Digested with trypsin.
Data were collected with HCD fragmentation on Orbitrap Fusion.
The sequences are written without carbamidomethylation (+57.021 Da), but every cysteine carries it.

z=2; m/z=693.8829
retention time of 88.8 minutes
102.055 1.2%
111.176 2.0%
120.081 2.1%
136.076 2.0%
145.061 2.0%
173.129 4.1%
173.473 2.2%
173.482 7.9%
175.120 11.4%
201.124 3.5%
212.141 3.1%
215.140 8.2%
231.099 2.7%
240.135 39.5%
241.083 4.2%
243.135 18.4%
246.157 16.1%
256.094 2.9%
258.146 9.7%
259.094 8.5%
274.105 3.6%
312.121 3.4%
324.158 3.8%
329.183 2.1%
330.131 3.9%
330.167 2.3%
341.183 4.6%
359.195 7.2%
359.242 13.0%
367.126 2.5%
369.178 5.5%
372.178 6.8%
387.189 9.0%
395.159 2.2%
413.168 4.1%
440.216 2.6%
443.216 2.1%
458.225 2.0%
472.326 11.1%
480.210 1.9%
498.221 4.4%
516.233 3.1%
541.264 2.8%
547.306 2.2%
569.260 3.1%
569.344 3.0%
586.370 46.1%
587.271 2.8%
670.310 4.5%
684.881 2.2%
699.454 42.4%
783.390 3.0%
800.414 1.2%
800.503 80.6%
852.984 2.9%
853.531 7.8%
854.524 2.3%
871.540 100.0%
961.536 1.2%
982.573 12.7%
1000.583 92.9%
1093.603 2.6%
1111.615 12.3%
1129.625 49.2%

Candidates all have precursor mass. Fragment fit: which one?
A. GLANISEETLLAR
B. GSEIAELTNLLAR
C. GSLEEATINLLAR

C, i.e. GSLEEATINLLAR.

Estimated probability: 0.99
What each peak is: 102.055 is imm E, 145.061 is b2+, 173.129 is int. SL-CO, 175.120 is y1+, 201.124 is int. SL, 215.140 is int. TI, 231.099 is int. EE-CO, 240.135 is b3-H2O+, 241.083 is int. EE-H2O, 243.135 is int. LE, 246.157 is y2+, 258.146 is b3+, 259.094 is int. EE, 312.121 is int. EEA-H2O, 329.183 is int. TIN, 330.131 is int. EEA, 330.167 is int. SLE, 359.195 is a4+, 359.242 is y3+, 369.178 is b4-H2O+, 372.178 is int. LEE, 387.189 is b4+, 443.216 is int. LEEA, 472.326 is y4+, 498.221 is b5-H2O+, 516.233 is b5+, 569.260 is b6-H2O+, 569.344 is y5-NH3+, 586.370 is y5+, 587.271 is b6+, 670.310 is b7-H2O+, 684.881 is precursor-H2O++, 699.454 is y6+, 783.390 is b8-H2O+, 800.503 is y7+, 853.531 is y8-H2O+, 871.540 is y8+, 982.573 is y9-H2O+, 1000.583 is y9+, 1111.615 is y10-H2O+, 1129.625 is y10+